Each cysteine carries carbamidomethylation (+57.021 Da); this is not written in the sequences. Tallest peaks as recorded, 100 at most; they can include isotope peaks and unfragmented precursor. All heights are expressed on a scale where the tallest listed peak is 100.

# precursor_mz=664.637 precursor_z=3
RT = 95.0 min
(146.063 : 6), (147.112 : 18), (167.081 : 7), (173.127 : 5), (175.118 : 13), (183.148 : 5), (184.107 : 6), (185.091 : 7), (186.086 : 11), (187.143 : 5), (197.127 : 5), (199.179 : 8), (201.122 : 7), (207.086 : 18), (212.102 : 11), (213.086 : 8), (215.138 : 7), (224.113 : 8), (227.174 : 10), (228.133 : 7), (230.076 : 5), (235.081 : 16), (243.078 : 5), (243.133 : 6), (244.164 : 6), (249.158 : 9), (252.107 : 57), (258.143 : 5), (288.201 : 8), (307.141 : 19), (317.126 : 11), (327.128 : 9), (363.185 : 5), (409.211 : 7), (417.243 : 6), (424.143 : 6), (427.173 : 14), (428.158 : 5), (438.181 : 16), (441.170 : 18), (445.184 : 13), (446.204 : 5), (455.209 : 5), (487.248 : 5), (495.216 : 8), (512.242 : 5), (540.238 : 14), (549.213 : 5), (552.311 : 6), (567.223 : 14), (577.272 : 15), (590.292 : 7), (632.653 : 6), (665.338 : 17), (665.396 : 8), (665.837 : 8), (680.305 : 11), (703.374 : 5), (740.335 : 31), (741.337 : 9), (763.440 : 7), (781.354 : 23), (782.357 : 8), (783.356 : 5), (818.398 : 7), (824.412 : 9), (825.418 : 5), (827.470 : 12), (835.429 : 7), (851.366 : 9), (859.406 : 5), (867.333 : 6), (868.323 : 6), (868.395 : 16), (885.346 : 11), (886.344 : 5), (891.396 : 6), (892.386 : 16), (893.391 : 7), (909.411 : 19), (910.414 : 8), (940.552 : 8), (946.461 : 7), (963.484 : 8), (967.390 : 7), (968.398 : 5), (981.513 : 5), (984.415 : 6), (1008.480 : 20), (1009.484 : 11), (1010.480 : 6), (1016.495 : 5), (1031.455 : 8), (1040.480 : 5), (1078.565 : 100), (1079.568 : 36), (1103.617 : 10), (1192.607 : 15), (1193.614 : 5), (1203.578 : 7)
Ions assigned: 147.112 -> y1 | 243.078 -> b2-NH3 | 307.141 -> y2 | 317.126 -> b3 | 327.128 -> int. PND | 427.173 -> b4-H2O | 428.158 -> b4-NH3 | 438.181 -> y3 | 441.170 -> int. PNDN | 445.184 -> b4 | 446.204 -> y7-H2O 2+ | 455.209 -> y7 2+ | 540.238 -> int. PNDNV | 549.213 -> y4-H2O | 567.223 -> y4 | 680.305 -> y5 | 781.354 -> y6 | 782.357 -> y6 isotope | 783.356 -> y6 2nd isotope | 867.333 -> b8-H2O | 868.323 -> b8-NH3 | 885.346 -> b8 | 886.344 -> b8 isotope | 891.396 -> y7-H2O | 892.386 -> y7-NH3 | 893.391 -> y7-NH3 isotope | 909.411 -> y7 | 910.414 -> y7 isotope | 967.390 -> b9-NH3 | 968.398 -> b9-NH3 isotope | 984.415 -> b9 | 1008.480 -> y8 | 1009.484 -> y8 isotope | 1010.480 -> y8 2nd isotope | 1203.578 -> y10-H2O
Candidate sequences: {"QMGQPNDNVVQTLEMCK": "secure"}
Modifications: only the fixed ones
Matched intensity: 34%
Cleavages seen: 11 of 16
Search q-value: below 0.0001
Stretches of unproven order: Q1-G3, P5-N8
Further peaks fit a co-eluting peptide: HNPSMSILFAGR (2+), giving 175.118 -> y1 | 252.107 -> b2 | 763.440 -> y7 | 981.513 -> y9 | 1078.565 -> y10 | 1192.607 -> y11

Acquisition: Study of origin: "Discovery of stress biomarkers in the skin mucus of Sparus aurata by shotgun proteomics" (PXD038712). Species of origin: Sparus aurata. Sample conditions: material: skin mucus; treatment: hypoxia. Enzyme: trypsin. What were the spectra measured on? Q Exactive.